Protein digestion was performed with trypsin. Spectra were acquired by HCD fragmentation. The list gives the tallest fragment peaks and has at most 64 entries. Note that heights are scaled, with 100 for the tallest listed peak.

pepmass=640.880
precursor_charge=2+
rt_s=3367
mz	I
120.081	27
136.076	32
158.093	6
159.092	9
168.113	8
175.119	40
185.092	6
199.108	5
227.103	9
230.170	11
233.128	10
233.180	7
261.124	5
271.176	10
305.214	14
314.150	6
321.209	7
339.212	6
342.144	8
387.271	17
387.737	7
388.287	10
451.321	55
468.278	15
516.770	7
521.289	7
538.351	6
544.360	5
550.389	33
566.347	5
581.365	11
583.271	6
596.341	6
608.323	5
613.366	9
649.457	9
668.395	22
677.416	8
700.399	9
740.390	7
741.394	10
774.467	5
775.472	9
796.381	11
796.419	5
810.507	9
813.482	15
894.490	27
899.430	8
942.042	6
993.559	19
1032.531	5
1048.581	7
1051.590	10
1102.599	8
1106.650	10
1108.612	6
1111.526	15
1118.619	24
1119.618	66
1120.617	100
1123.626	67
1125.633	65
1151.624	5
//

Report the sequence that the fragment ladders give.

The precursor ion (m/z 640.880, charge 2+) has a neutral mass of 1279.745 Da.

From the C-terminus, the y series, with water plus one proton (19.018) as its origin:
y1 175.119: +156.101 = R
y3 387.271: +212.152 = a gap (could be L/I + V, in either order)
y5 613.366: +226.095 = a gap (could be E + P, in either order)
y6 700.399: +87.033 = S
y7 813.482: +113.083 = L/I
From the last y ion up to MH+: 467.27 = Y with the terminal +304.21

The b series is read from the N-terminus and starts from a proton (1.007):
b1 468.278: +467.271 = Y with the terminal +304.21
b2 581.365: +113.087 = L/I
b3 668.395: +87.030 = S
b5 894.490: +226.095 = a gap (could be E + P, in either order)
b6 993.559: +99.069 = V
b7 1106.650: +113.091 = L/I
What is left from the last b ion to MH+ less water: 156.09 = R

Sequence with mass gaps: (+304.21)-YLS[gap 226.095]VLR. Read L as L or I.

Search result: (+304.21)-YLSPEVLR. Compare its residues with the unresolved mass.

The gap of 226.095 is PE, calculated 226.095.
Calculated mass 1279.746 Da; observed 1279.745 Da.

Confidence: 99%
Identified fragments: y1 = 175.119, Y immonium = 136.076, b5 = 894.490, b3 = 668.395, b6 = 993.559, y3 = 387.271, y7 = 813.482, b1 = 468.278, cleaved tag = 305.214, b2 = 581.365, y2-NH3 = 271.176, b7 = 1106.650, y5 = 613.366, y6 = 700.399, y5-NH3 = 596.341, y1-NH3 = 158.093